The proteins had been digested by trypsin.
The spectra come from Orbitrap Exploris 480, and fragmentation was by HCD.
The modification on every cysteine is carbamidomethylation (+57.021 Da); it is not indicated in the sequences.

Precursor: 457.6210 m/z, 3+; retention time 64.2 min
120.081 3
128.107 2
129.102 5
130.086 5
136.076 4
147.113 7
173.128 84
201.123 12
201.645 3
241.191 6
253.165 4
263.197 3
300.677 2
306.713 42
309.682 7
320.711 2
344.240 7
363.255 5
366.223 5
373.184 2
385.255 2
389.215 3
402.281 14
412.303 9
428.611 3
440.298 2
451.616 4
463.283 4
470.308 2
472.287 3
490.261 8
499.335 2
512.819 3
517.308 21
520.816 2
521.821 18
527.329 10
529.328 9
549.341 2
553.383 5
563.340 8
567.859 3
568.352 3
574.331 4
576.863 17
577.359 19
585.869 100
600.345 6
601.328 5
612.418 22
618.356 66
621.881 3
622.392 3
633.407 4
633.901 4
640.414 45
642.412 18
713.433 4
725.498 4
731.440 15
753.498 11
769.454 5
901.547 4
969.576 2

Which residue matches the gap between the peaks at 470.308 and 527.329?
The observed gap, 57.021, agrees with the residue mass of glycine (G), 57.021.

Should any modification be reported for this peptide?
No.

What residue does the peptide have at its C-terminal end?
Lysine (K)

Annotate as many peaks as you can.
129.102 (y1-18), 130.086 (y1-17), 147.113 (y1), 173.128 (a2), 201.123 (b2), 201.645 (y3(2+)), 300.677 (y5-18(2+)), 309.682 (y5(2+)), 320.711 (b6(2+)), 366.223 (y6(2+)), 373.184 (TDR internal), 385.255 (y3-17), 402.281 (y3), 428.611 (y11(3+)), 440.298 (LIRG internal), 451.616 (prec-18(3+)), 470.308 (b4), 499.335 (a5), 517.308 (y4), 520.816 (y9-17(2+)), 527.329 (b5), 529.328 (y9(2+)), 563.340 (b10(2+)), 576.863 (y10-18(2+)), 577.359 (y10-17(2+)), 585.869 (y10(2+)), 600.345 (y5-18), 601.328 (y5-17), 612.418 (a6), 618.356 (y5), 633.407 (y11-18(2+)), 633.901 (y11-17(2+)), 640.414 (b6), 642.412 (y11(2+)), 713.433 (y6-18), 725.498 (a7), 731.440 (y6), 753.498 (b7), 901.547 (y8), 969.576 (b9)

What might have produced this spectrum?
SLIRGLLTDRVK
Assignment confidence: 99%
Alternative assignments: n/a